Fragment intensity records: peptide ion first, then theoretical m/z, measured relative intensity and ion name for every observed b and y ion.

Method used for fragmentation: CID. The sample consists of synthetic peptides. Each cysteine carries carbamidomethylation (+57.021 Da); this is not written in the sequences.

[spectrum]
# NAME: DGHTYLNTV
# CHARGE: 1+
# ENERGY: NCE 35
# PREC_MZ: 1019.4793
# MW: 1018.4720
mass/charge, height, Ion
310.1146, 2.86, b3
333.1768, 0.79, y3
411.1623, 17.10, b4
446.2609, 0.82, y4
574.2256, 44.60, b5
609.3243, 6.41, y5
687.3097, 100.00, b6
710.3719, 8.83, y6
801.3526, 74.85, b7
847.4308, 40.06, y7
902.4003, 86.67, b8
904.4523, 15.59, y8

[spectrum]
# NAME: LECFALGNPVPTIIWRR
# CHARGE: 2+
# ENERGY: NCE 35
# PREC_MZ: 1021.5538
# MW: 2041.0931
mass/charge, height, Ion
331.2201, 0.38, y2
403.1646, 3.02, b3
517.2994, 1.53, y3
550.2330, 1.32, b4
569.3482, 5.34, y9++
621.2701, 6.10, b5
626.3697, 3.02, y10++
630.3834, 1.68, y4
654.8804, 5.83, y11++
734.3542, 2.97, b6
743.4675, 2.53, y5
746.9410, 4.71, y13++
791.3756, 2.02, b7
820.4752, 10.85, y14++
844.5152, 1.82, y6
900.4905, 100.00, y15++
905.4186, 3.09, b8
934.4980, 1.37, b16++
941.5679, 10.36, y7
965.0118, 5.28, y16++
1002.4713, 1.61, b9
1040.6364, 0.57, y8
1101.5398, 3.81, b10
1137.6891, 12.59, y9
1198.5925, 0.62, b11
1251.7321, 2.05, y10
1299.6401, 0.96, b12
1308.7535, 4.38, y11
1412.7242, 0.79, b13
1421.8375, 1.05, y12
1492.8746, 0.93, y13
1525.8083, 2.71, b14
1639.9431, 0.26, y14
1711.8876, 0.13, b15
1799.9738, 0.17, y15
1867.9888, 6.96, b16

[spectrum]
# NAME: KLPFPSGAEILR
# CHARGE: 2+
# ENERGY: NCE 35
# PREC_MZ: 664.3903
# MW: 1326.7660
mass/charge, height, Ion
242.1863, 7.76, b2
288.2030, 0.50, y2
339.2391, 0.12, b3
364.2105, 0.02, b7++
373.2138, 0.25, y7++
399.7291, 0.11, b8++
401.2871, 3.11, y3
421.7402, 31.27, y8++
486.3075, 5.52, b4
495.2744, 8.34, y9++
520.7924, 0.02, b10++
530.3297, 1.25, y4
543.8007, 64.01, y10++
577.3344, 0.16, b11++
583.3602, 0.40, b5
600.3428, 70.51, y11++
658.3882, 3.60, y6
727.4138, 0.34, b7
745.4203, 4.85, y7
798.4509, 0.28, b8
842.4730, 100.00, y8
927.4935, 2.91, b9
989.5414, 7.40, y9
1040.5775, 0.70, b10
1086.5942, 98.49, y10
1153.6616, 2.36, b11
1199.6783, 5.35, y11

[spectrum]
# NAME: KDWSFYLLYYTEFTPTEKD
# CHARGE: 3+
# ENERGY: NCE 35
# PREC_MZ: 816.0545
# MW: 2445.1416
mass/charge, height, Ion
244.1292, 0.55, b2
259.1239, 0.10, b4++
262.1397, 7.85, y2
295.1450, 0.37, y5++
391.1823, 3.68, y3
419.2031, 0.13, y7++
430.2085, 1.67, b3
492.2300, 1.69, y4
517.2405, 1.72, b4
527.2739, 6.93, b8++
534.2482, 4.26, y9++
589.2828, 100.00, y5
608.8055, 7.91, b9++
615.7798, 2.57, y10++
664.3090, 6.02, b5
690.3304, 66.85, y6
690.3372, 66.85, b10++
697.3115, 9.81, y11++
740.8610, 14.97, b11++
753.8536, 9.66, y12++
805.3823, 16.06, b12++
810.3956, 0.18, y13++
827.3723, 4.77, b6
837.3989, 29.17, y7
878.9165, 39.09, b13++
891.9272, 1.76, y14++
929.4404, 88.62, b14++
940.4564, 10.43, b7
965.4615, 2.56, y15++
966.4415, 14.58, y8
977.9667, 2.14, b15++
1008.9775, 3.15, y16++
1028.4906, 11.77, b16++
1053.5404, 17.19, b8
1067.4891, 10.88, y9
1093.0118, 68.75, b17++
1102.0171, 3.87, y17++
1159.5306, 3.67, y18++
1216.6038, 11.74, b9
1230.5525, 4.96, y10
1379.6670, 4.32, b10
1393.6158, 3.07, y11
1480.7147, 1.69, b11
1506.6998, 0.55, y12
1609.7573, 0.80, b12
1619.7839, 0.13, y13
1857.8734, 0.73, b14

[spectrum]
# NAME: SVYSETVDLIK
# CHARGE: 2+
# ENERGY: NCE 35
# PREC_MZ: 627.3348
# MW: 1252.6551
mass/charge, height, Ion
187.1077, 7.21, b2
260.1969, 3.41, y2
294.1918, 0.08, y5++
344.7156, 0.09, y6++
350.1711, 10.58, b3
373.2809, 4.64, y3
409.2369, 0.48, y7++
437.2031, 4.69, b4
452.7529, 0.23, y8++
488.3079, 19.75, y4
534.2846, 100.00, y9++
566.2457, 5.38, b5
583.8188, 1.19, y10++
587.3763, 12.16, y5
667.2933, 4.28, b6
688.4240, 28.30, y6
766.3618, 3.65, b7
817.4666, 17.61, y7
881.3887, 2.93, b8
904.4986, 38.75, y8
994.4728, 3.38, b9
1067.5619, 81.64, y9
1107.5569, 14.39, b10
1166.6304, 0.05, y10

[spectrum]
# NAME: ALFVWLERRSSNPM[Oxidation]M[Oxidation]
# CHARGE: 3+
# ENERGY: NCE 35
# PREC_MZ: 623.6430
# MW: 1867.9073
mass/charge, height, Ion
185.1284, 1.66, b2
313.0887, 1.29, y2
332.1969, 2.51, b3
410.1414, 22.60, y3
431.2653, 1.81, b4
505.7289, 1.19, y8++
508.2898, 2.41, b8++
524.1843, 3.52, y4
570.2502, 3.86, y9++
586.3404, 3.69, b9++
611.2164, 1.54, y5
617.3446, 0.30, b5
626.7923, 0.03, y10++
629.8564, 0.44, b10++
673.3724, 5.67, b11++
698.2484, 1.19, y6
719.8319, 12.22, y11++
730.3939, 51.61, b12++
730.4286, 51.61, b6
769.3661, 18.35, y12++
778.9202, 5.33, b13++
842.9003, 70.26, y13++
852.4379, 100.00, b14++
854.3495, 3.16, y7
859.4713, 1.41, b7
899.4424, 1.09, y14++
1010.4506, 0.52, y8
1015.5724, 0.30, b8